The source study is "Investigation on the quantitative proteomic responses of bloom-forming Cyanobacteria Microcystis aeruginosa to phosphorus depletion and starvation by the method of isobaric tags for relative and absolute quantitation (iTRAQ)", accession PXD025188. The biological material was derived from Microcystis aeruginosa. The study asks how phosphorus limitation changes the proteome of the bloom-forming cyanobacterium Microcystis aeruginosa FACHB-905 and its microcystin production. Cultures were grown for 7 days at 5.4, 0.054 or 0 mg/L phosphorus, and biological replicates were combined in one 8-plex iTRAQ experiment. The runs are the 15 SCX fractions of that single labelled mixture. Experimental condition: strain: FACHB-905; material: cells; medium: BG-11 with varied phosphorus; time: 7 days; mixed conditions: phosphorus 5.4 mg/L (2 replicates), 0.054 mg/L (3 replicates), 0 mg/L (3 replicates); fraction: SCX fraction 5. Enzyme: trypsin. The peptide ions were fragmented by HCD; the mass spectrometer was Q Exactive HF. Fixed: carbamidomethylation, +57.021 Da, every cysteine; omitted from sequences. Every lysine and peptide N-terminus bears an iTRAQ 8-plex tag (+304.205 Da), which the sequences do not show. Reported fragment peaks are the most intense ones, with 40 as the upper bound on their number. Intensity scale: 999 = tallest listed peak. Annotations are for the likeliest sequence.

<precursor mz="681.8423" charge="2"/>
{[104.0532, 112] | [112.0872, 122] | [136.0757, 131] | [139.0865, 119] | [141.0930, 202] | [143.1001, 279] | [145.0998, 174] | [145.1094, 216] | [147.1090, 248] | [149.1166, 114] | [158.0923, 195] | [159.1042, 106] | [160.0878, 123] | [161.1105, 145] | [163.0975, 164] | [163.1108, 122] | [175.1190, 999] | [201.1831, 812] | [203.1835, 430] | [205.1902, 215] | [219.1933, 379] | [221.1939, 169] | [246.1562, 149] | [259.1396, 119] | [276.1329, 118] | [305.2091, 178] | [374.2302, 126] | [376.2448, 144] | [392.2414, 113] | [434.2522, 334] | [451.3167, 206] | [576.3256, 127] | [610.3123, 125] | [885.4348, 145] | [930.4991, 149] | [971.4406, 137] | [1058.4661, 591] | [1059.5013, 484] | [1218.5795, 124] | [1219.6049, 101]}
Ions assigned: 104.05: immonium M, 112.09: immonium R-NH3, 158.09: y1-NH3+, 175.12: y1+, 259.14: y2-NH3+, 305.21: tag ion, 392.24: b1+, 610.31: b3+, 885.43: b5+, 971.44: y8+
Shortlist: {"SSMFQMATR": "99%"}
PTMs: only the fixed ones | Formula: C50[13C]7H95N16[15N]O17S2 | Calculated monoisotopic mass: 1361.6738 Da | Share of listed intensity explained: 25% | Protein match: Heat shock protein DnaJ-like (MAE_24530, B0JHC3) | Protein positions: 90-98 | Species: Microcystis aeruginosa